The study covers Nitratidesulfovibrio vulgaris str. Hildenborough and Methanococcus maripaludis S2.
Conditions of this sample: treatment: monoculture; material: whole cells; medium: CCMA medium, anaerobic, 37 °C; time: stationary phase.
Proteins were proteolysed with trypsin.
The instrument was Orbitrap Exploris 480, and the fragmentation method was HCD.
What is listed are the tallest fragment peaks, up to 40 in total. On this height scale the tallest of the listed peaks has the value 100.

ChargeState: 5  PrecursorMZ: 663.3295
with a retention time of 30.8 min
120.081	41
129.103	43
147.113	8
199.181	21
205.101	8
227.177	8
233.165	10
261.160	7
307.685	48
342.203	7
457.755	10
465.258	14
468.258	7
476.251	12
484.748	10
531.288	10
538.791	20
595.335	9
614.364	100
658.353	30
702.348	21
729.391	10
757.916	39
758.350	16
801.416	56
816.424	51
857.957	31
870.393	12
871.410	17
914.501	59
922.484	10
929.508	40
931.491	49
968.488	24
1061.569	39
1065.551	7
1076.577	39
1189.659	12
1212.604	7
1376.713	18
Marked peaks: y6 758.350, y8 +PL 968.488, y8^2+ 484.748, b2 +IL 227.177, b12 1376.713, b21-18^2+ 1212.604, a2 199.181
Rank 1: ILTMDDLPKPDHTKVDSHDWPLSTTMYR (60%)
Neutral mass: 3311.611 Da
Probable second peptide in the scan: KFAEPEVLFLSDPRVDK, charge 3, m/z 664.03; its peaks: y1 147.113, b4 476.251, y5 614.364, b6 702.348, y6 729.391, b7 801.416, y7 816.424, b8 914.501, y8 929.508, b9 1061.569, y9 1076.577, y10 1189.659